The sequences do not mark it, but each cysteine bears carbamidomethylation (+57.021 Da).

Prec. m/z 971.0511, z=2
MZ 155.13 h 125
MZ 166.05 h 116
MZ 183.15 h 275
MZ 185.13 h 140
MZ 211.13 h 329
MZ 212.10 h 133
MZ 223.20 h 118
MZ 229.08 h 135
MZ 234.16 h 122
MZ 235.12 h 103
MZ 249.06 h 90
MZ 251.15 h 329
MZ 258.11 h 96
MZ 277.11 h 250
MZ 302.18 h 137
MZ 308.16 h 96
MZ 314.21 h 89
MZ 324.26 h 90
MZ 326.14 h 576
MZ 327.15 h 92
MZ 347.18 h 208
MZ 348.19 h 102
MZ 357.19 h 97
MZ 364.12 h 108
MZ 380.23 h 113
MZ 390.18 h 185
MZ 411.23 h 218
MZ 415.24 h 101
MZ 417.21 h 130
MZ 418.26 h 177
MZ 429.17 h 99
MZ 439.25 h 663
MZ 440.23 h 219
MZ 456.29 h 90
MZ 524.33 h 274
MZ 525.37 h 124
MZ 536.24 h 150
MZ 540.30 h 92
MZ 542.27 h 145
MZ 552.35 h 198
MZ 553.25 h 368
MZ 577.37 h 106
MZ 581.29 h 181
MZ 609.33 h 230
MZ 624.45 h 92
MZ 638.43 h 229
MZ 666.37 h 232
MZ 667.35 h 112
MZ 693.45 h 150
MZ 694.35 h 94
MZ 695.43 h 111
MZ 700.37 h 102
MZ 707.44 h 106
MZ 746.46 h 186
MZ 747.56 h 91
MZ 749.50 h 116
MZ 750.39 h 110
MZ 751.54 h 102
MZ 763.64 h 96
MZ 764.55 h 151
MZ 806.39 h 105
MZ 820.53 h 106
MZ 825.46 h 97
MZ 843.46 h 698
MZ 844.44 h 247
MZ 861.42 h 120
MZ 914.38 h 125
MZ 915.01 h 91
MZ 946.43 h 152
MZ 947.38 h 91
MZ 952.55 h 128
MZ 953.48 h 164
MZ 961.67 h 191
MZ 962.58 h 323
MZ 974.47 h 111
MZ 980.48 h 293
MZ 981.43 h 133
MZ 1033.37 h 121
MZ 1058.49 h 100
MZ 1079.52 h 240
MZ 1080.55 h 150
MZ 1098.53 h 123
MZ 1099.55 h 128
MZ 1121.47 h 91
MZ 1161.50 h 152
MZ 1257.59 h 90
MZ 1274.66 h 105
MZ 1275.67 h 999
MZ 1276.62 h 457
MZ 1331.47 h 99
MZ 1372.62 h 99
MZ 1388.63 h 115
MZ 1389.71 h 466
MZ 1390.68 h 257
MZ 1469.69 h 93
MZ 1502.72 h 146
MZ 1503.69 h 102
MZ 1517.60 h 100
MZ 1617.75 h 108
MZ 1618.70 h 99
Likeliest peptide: LPLDINPVVHPHGHIFK[+8.0142] (0.99)
Chemical formula: C86[13C]6H141N23[15N]2O21; Theoretical neutral mass: 1940.0876 Da; Error: +0.0 ppm; Explained intensity: 47%; Cleavages seen: 12 of 16; Source protein: Tubulin--tyrosine ligase-like protein 12 (TTLL12, Q14166); Protein positions: 290-306; Organism: Homo sapiens; Observed mass: 1940.088 Da
Explained peaks: y1 = 155.13; a2 = 183.15; b2 = 211.13; y2 = 302.18; b3 = 324.26; a4 = 411.23; y3 = 415.24; b4 = 439.25; b4+i = 440.23; a5 = 524.33; y9^2 = 540.30; y4 or b5 = 552.35; y5 = 609.33; y11^2 or a6 = 638.43; b6 = 666.37; b6+i = 667.35; y12^2 or b13^2 = 695.43; y6 or b7-NH3 = 746.46; y7-H2O = 825.46; y7 = 843.46; y8 = 980.48; y8+i = 981.43; y9 = 1079.52; y9+i = 1080.55; b10 = 1098.53; y11 = 1275.67; y11+i = 1276.62; y12 = 1389.71; y12+i = 1390.68; y13 = 1502.72; y13+i = 1503.69; y14 = 1617.75; y14+i = 1618.70

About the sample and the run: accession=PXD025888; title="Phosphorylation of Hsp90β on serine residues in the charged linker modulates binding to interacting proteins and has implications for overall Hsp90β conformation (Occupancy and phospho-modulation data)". Sample origin: Homo sapiens. What were the spectra measured on? Orbitrap Fusion. Fragments were measured at unit resolution, so match them within 0.5 m/z.